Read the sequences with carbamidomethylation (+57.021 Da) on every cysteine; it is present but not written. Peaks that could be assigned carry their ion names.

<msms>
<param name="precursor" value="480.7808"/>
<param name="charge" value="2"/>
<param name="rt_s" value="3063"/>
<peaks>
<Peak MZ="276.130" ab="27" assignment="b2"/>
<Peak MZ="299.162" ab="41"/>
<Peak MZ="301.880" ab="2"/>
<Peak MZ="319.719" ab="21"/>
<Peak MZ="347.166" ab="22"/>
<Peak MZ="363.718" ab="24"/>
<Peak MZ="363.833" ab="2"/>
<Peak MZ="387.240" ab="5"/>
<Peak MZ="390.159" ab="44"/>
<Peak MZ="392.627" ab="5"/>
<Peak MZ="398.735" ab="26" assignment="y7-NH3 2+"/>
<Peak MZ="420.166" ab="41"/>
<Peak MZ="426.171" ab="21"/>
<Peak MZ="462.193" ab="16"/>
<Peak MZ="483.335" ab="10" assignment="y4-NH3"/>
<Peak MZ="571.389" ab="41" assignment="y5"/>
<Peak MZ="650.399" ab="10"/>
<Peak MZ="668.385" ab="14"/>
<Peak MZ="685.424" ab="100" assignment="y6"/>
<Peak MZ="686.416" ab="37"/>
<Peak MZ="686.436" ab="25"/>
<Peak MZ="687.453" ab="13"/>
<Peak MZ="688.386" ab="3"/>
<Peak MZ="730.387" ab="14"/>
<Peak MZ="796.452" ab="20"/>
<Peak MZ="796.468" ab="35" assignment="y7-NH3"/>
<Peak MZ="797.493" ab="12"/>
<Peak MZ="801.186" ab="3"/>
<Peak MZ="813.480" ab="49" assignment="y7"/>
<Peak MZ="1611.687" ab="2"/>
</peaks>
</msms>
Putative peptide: FQNAILVR - speculative, 15%; FQNALLVR - speculative, 15%; FQNALIVR - speculative, 15%
Leucine and isoleucine cannot be told apart here.
Observed mass: 959.547 Da

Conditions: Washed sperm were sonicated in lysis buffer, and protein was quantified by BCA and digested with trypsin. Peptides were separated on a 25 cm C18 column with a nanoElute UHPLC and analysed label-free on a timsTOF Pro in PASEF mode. Recorded for this sample: organism: Macaca fascicularis; material: sperm. Cleavage enzyme: trypsin. Acquisition was done on timsTOF Pro.